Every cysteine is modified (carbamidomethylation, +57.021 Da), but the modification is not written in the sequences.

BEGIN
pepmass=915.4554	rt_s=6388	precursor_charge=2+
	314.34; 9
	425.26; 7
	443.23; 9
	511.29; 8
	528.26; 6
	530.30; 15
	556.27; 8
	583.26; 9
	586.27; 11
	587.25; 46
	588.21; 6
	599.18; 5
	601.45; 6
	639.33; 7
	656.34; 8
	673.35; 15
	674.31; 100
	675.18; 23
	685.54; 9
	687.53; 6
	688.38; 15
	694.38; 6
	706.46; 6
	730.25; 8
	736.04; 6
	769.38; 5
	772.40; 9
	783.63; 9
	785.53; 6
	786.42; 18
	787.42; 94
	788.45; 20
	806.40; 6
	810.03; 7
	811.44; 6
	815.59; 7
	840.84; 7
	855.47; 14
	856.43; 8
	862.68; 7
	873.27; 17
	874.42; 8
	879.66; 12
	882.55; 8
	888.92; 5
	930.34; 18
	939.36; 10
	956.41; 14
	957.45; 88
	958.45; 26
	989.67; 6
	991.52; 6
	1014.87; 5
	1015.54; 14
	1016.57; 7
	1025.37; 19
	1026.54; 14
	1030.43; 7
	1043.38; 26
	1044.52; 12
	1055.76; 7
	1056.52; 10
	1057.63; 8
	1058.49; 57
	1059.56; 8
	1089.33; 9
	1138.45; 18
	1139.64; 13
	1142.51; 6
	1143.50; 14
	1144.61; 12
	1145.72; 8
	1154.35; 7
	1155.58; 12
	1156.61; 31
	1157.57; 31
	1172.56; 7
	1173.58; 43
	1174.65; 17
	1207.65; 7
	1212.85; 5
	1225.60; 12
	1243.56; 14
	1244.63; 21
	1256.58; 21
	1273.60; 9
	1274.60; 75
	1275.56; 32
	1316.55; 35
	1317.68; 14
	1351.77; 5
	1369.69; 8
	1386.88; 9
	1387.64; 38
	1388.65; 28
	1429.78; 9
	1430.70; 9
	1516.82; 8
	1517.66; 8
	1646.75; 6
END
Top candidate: EALELTDTGLLSGSEER[Label:13C(6)15N(4)] (confident, 99%)
PTMs: a heavy SILAC label on R17 | Formula: C69[13C]6H126N16[15N]4O32 | Precursor error: +1.8 ppm | Share of listed intensity explained: 62% | Cleavages seen: 11 of 16 | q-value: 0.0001 | Species: Homo sapiens | Neutral mass: 1828.896 Da
Ions assigned: 530.30 = y4, 587.25 = y5, 674.31 = y6, 787.42 = y7, 957.45 = y9, 1058.49 = y10, 1173.58 = y11, 1274.60 = y12, 1387.64 = y13, 694.38 = y13++, 815.59 = y15++, 556.27 = b5, 772.40 = b7, 873.27 = b8, 930.34 = b9, 1043.38 = b10, 1156.61 = b11, 1243.56 = b12, 656.34 = y6-H2O, 769.38 = y7-H2O, 1256.58 = y12-H2O, 806.40 = y15-H2O++, 639.33 = b6-H2O, 855.47 = b8-H2O, 1225.60 = b12-H2O, 528.26 = a5, 1015.54 = a10, 443.23 = y3 or b4, 588.21 = y5 iso1, 675.18 = y6 iso1, 788.45 = y7 iso1, 856.43 = b8-H2O iso1, 874.42 = b8 iso1, 958.45 = y9 iso1, 1044.52 = b10 iso1, 1059.56 = y10 iso1, 1174.65 = y11 iso1, 1275.56 = y12 iso1, 1388.65 = y13 iso1

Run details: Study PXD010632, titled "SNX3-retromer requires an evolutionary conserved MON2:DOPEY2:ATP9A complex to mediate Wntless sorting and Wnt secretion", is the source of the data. Organism: Homo sapiens. Recorded for this sample: strain: RPE-1; material: cell lysate; extract: GFP nanotrap immunoprecipitation; silac channels: GFP (light), GFP-SNX3 (medium), GFP-SNX12 (heavy). For digestion, trypsin was used. Spectra were recorded on LTQ Orbitrap Velos using CID fragmentation. Fragments were measured at unit resolution, so match them within 0.5 m/z.